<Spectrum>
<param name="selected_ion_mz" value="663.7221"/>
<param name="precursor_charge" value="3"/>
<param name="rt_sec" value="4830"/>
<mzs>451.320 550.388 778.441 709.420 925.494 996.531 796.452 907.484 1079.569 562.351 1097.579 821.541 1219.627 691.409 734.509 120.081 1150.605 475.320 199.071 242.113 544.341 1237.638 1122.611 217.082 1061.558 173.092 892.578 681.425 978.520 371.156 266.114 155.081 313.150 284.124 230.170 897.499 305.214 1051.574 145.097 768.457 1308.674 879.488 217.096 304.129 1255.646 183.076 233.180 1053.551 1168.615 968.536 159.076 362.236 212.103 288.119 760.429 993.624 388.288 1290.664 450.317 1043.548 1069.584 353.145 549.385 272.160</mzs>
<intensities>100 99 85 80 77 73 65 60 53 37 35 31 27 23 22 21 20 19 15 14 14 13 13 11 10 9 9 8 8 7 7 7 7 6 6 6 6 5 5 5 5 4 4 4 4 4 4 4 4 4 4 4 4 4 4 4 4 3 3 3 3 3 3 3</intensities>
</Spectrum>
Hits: {"[TMTpro]-GLSFSEATASALVK[TMTpro]": 0.99}
Molecular formula: C77[13C]14H151N17[15N]4O27 | Monoisotopic mass: 1988.1439 Da | Error: +0.3 ppm | Share of listed intensity explained: 87% | Protein's organism: Rattus norvegicus | Precursor neutral mass: 1988.144 Da
Explained peaks: 451.320 -> y1+, 550.388 -> y2+, 778.441 -> b5-H2O+, 709.420 -> b4+, 925.494 -> b6+, 996.531 -> b7+, 796.452 -> b5+, 907.484 -> b6-H2O+, 1079.569 -> b8-H2O+, 562.351 -> b3+, 1097.579 -> b8+, 821.541 -> y5+, 691.409 -> b4-H2O+, 734.509 -> y4+, 120.081 -> imm. F, 1150.605 -> b9-H2O+, 475.320 -> b2+, 199.071 -> int. SE-H2O, 544.341 -> b3-H2O+, 1237.638 -> b10-H2O+, 217.082 -> int. SE, 173.092 -> int. AT, 892.578 -> y6+, 681.425 -> a4+, 978.520 -> b7-H2O+, 155.081 -> int. AT-H2O, 897.499 -> a6+, 305.214 -> whole tag, 145.097 -> int. AT-CO, 768.457 -> a5+, 1308.674 -> b11-H2O+, 1255.646 -> b10+, 1168.615 -> b9+, 968.536 -> a7+, 159.076 -> int. AS, 362.236 -> b1+, 288.119 -> int. SEA, 993.624 -> y7+, 1069.584 -> a8+, 272.160 -> int. SAL

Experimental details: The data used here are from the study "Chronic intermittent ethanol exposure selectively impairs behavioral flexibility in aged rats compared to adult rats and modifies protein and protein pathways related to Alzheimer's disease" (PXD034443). The origin of the sample is Rattus norvegicus. Sample conditions: material: hippocampus; time: aged (70 weeks old at start); tmt mix: ethanol gavage and water gavage rats; fraction: 11. Digestion was done with trypsin. Analysis was carried out on Q Exactive HF.